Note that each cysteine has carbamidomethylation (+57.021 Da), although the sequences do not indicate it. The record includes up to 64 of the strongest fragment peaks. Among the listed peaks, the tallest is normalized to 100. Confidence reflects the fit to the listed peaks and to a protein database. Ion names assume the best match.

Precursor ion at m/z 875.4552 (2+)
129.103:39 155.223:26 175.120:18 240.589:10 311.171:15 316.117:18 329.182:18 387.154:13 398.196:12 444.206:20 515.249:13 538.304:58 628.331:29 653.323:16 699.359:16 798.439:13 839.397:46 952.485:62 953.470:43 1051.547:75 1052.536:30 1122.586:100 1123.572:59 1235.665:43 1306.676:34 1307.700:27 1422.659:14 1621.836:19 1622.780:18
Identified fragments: 175.12 -> y1 | 311.17 -> b3-H2O | 316.12 -> internal AED | 329.18 -> b3 | 387.15 -> internal AEDA | 444.21 -> b4 | 515.25 -> b5 | 538.30 -> y4 | 628.33 -> b6 | 653.32 -> y5 | 699.36 -> b7 | 798.44 -> b8 | 839.40 -> y7 | 952.49 -> y8 | 1051.55 -> y9 | 1122.59 -> y10 | 1235.67 -> y11 | 1306.68 -> y12 | 1621.84 -> y15
Proposed peptide: KAEDALAVLGEDYLSR, almost certain, 99%
Elemental formula: C76H124N20O27 | Theoretical neutral mass: 1748.8945 Da | Precursor error: +0.8 ppm | Share of listed intensity explained: 69% | Backbone bonds with an ion: 11 of 15 | Source protein: Oligoendopeptidase F (pepF, A0A0H2ZL72) | Taxon: Streptococcus pneumoniae | Order not shown by the fragments: A2-E3, G10-E11, Y13-S15

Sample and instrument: Species listed for the study: Streptococcus pneumoniae TIGR4 and Streptococcus pneumoniae D39. The sample: strain: D39; genotype: wild type; material: cell lysate; extract: size-exclusion fractions 4-5, >10 kDa, SDS-PAGE band. Digested with trypsin. Spectrometer: Q Exactive HF.